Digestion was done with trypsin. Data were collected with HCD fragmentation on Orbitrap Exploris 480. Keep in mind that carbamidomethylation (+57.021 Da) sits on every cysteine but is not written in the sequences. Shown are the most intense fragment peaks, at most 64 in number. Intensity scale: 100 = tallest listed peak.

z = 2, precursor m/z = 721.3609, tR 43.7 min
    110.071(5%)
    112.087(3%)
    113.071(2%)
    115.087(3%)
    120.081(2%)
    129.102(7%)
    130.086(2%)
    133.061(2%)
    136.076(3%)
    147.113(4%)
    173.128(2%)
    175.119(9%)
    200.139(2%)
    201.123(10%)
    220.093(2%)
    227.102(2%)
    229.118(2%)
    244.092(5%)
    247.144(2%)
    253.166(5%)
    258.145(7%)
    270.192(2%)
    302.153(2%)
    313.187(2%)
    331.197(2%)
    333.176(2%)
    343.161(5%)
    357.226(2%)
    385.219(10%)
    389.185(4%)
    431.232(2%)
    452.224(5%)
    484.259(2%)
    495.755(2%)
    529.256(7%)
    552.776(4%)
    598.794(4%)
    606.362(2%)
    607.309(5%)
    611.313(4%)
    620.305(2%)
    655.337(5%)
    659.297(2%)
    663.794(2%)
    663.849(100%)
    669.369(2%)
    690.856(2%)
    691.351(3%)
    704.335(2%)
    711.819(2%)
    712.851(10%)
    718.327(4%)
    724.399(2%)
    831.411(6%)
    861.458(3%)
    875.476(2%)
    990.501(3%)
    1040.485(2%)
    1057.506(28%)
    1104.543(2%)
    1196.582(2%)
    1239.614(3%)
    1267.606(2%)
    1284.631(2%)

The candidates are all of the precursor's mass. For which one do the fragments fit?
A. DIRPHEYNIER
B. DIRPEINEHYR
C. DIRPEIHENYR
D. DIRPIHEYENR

Choice C, DIRPEIHENYR. Count of matched b and y ions: 8 for A, 14 for B, 19 for C and 10 for D.

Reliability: secure, 99%
Peak labels: 175.119 = y1; 452.224 = y3; 718.327 = y5; 831.411 = y6; 1057.506 = y8; 529.256 = y8++; 607.309 = y9++; 663.849 = y10++; 229.118 = b2; 385.219 = b3; 611.313 = b5; 724.399 = b6; 861.458 = b7; 431.232 = b7++; 990.501 = b8; 495.755 = b8++; 1104.543 = b9; 552.776 = b9++; 1267.606 = b10; 1040.485 = y8-NH3; 1196.582 = y9-NH3; 598.794 = y9-NH3++; 655.337 = y10-NH3++; 201.123 = a2; 357.226 = a3; 1239.614 = a10; 712.851 = precursor-NH3++; 227.102 = internal PE; 244.092 = internal EN; 270.192 = internal IR; 110.071 = imm(H); 112.087 = imm(R-NH3); 136.076 = imm(Y)